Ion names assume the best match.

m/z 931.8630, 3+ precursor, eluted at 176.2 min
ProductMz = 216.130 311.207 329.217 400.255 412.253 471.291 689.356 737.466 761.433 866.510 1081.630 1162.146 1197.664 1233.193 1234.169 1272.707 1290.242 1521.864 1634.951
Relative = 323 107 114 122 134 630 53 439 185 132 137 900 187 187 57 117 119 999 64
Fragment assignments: 216.130 b2 | 311.207 b3-H2O | 329.217 b3 | 400.255 b4 | 471.291 b5 | 737.466 y7 | 761.433 y14 2+ | 866.510 y8 | 1081.630 y10 | 1162.146 y21 2+ | 1197.664 y22 2+ | 1233.193 y23 2+ | 1272.707 b12 | 1521.864 y14 | 1634.951 y15
Suggested sequence: SKLAAPTEYVVLPETISKEPLGPVVR - 0.90
Molecular formula: C128H213N31O38
Precursor error: -0.6 ppm
Cleavages seen: 9 of 25
From protein: Amino-acid ABC transporter-binding protein YhdW (yhdW, Q88NB5)
Position in protein: 208-233
Observed mass: 2792.567 Da
Order not shown by the fragments: S1-K2, P6-V11, P13-I16, S17-K18, P20-R26

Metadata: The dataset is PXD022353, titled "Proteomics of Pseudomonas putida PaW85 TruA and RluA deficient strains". organism=Pseudomonas putida KT2440. The digestion used trypsin. Mass spectrometer: LTQ Orbitrap XL.